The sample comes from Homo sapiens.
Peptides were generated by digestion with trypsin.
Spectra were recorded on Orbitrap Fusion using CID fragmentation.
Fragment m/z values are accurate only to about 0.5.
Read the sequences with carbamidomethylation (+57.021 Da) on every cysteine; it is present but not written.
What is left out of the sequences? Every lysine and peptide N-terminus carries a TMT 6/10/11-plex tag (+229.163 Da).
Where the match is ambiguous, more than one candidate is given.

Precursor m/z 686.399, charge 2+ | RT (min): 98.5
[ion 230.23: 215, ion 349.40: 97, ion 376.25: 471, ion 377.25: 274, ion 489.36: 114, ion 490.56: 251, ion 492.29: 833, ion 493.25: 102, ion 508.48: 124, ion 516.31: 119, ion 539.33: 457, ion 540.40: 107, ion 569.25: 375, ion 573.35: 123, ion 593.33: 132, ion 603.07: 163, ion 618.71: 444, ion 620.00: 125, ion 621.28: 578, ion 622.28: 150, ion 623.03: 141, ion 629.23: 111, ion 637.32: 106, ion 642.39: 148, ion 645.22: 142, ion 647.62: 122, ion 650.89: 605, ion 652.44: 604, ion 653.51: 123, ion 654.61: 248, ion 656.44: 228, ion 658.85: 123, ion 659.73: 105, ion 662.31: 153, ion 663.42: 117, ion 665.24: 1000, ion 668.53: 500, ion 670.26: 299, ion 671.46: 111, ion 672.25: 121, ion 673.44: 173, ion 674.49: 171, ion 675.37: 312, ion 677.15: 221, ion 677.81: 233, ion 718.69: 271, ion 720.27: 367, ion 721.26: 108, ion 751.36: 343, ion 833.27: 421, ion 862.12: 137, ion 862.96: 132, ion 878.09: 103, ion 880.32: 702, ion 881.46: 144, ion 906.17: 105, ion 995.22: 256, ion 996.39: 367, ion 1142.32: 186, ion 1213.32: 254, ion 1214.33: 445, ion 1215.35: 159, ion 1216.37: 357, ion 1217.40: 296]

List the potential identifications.
  FDEVLYK, probability 99%

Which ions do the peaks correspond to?
376.25 (y1), 539.33 (y2), 652.44 (y3), 751.36 (y4), 880.32 (y5), 492.29 (b2), 621.28 (b3), 720.27 (b4), 833.27 (b5), 996.39 (b6), 593.33 (a3), 677.15 (prec-H2O++), 493.25 (b2 isotope), 540.40 (y2 isotope), 622.28 (b3 isotope), 653.51 (y3 isotope), 721.26 (b4 isotope), 881.46 (y5 isotope)